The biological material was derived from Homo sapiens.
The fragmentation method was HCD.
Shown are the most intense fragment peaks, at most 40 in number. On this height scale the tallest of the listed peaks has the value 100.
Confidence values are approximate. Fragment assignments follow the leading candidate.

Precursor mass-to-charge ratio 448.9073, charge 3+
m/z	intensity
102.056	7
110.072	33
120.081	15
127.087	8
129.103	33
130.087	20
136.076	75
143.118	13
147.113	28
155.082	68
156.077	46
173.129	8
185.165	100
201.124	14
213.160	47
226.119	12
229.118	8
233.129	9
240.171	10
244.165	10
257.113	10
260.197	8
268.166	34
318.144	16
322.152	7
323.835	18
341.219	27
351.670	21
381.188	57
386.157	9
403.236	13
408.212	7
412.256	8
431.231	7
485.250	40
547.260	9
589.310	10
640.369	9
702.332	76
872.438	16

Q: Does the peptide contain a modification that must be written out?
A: No modification to report.

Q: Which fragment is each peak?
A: H immonium 110.072, int PG-CO 127.087, Y immonium 136.076, int PG 155.082, y1+ 156.077, a2+ 185.165, b2+ 213.160, int PQ 226.119, int PGL 268.166, int YPG 318.144, int PSH 322.152, y9+++ 323.835, y6++ 351.670, y3+ 381.188, y7++ 408.212, int IYPG 431.231, y9++ 485.250, int PSHPQ 547.260, int PGLPSH 589.310, y6+ 702.332, y8+ 872.438

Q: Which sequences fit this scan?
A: VIYPGLPSHPQH, 0.99